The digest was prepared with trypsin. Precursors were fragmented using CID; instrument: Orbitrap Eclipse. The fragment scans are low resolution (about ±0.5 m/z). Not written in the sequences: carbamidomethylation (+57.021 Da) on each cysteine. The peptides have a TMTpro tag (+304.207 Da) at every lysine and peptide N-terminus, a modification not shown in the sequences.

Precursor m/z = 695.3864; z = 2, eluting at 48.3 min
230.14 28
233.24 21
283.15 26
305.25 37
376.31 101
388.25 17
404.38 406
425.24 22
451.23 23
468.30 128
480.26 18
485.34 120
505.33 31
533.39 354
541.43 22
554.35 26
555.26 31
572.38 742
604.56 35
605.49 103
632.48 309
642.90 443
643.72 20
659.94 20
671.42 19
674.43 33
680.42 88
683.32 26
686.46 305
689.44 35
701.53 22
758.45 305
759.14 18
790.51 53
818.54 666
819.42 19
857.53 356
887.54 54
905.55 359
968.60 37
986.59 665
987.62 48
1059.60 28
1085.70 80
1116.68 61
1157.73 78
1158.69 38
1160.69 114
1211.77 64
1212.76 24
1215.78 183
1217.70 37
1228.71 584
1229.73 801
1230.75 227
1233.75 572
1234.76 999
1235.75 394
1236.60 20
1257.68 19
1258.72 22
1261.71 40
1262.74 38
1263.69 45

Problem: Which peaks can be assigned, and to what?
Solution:
| m/z | ion |
|---|---|
| 388.25 | y4 |
| 485.34 | y5 +P |
| 572.38 | y6 +S |
| 701.53 | y7 +E |
| 758.45 | y8 +G |
| 857.53 | y9 +V |
| 986.59 | y10 +E |
| 404.38 | b1 +V |
| 533.39 | b2 +E |
| 632.48 | b3 +V |
| 689.44 | b4 +G |
| 818.54 | b5 +E |
| 905.55 | b6 +S |
| 1059.60 | b8 +PG |
| 1116.68 | b9 +G |
| 1215.78 | b10 +V |
| 468.30 | y5-NH3 |
| 554.35 | y6-H2O |
| 555.26 | y6-NH3 |
| 968.60 | y10-H2O |
| 671.42 | b4-H2O |
| 887.54 | b6-H2O |
| 376.31 | a1 |
| 505.33 | a2 |
| 604.56 | a3 |
| 790.51 | a5 |
| 686.46 | precursor-H2O(2+) |
| 819.42 | b5+i |
| 987.62 | y10+i |

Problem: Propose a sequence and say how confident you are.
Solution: VEVGESPGGVR - 99%

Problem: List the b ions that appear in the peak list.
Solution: b1, b2, b3, b4, b5, b6, b8, b9 and b10.

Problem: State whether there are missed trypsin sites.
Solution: Missed cleavages: none.